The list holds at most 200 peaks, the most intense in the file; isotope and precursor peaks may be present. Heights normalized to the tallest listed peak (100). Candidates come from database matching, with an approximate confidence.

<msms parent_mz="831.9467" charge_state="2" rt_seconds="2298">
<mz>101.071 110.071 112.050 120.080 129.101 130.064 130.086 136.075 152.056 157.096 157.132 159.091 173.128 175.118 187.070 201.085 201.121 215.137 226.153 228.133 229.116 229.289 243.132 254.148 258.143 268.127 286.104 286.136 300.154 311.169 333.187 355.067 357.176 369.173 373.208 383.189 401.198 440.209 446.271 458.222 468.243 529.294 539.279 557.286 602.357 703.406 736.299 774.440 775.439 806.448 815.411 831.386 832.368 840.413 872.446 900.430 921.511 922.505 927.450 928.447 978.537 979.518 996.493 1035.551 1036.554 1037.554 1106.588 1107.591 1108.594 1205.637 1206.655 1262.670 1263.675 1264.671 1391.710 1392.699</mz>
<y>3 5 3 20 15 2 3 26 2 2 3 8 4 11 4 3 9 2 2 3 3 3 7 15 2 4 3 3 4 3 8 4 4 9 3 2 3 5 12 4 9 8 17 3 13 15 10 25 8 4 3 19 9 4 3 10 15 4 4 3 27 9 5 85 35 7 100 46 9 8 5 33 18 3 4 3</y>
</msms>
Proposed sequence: ASIEGVAGGFATGVLSAR - high, 99%
Modifications: none
Theoretical neutral mass: 1661.8737 Da
Backbone bonds with an ion: 13 of 17
Observed mass: 1661.879 Da
Peak assignments: y12 (1106.588) | y11 (1035.551) | y12 isotope (1107.591) | y11 isotope (1036.554) | y14 (1262.670) | y10 (978.537) | y8 (774.440) | immonium F (120.080) | y14 isotope (1263.675) | b6-18 (539.279) | GV-28 internal (129.101) | y9 (921.511) | b3-18 (254.148) | y7 (703.406) | y6 (602.357) | y4 (446.271) | y1 (175.118) | y12 2nd isotope (1108.594) | SI internal (201.121) | a6 (529.294) | y13 (1205.637) | y3 (333.187) | y8 isotope (775.439) | y11 2nd isotope (1037.554) | IE internal (243.132) | b5-18 (440.209) | y15 (1391.710) | EGVA internal (357.176) | EG internal (187.070) | IEG internal (300.154) | SI-28 internal (173.128) | b5 (458.222) | EGV-18 internal (268.127) | y14 2nd isotope (1264.671) | a4 (373.208) | EGV internal (286.136) | b4 (401.198) | GVA internal (228.133) | b6 (557.286) | b4-18 (383.189) | GV internal (157.096) | TGV internal (258.143) | IE-28 internal (215.137)

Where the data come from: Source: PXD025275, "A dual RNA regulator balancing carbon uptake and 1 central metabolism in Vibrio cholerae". Sample species: Vibrio cholerae O1 biovar El Tor str. N16961. The sample: material: cell lysate immunoprecipitate; genotype: wild type with empty vector control; treatment: anti-FLAG pull-down; medium: LB; time: mid-log phase. Protease for the digest: trypsin. Acquisition details: instrument Q Exactive Plus, fragmentation HCD.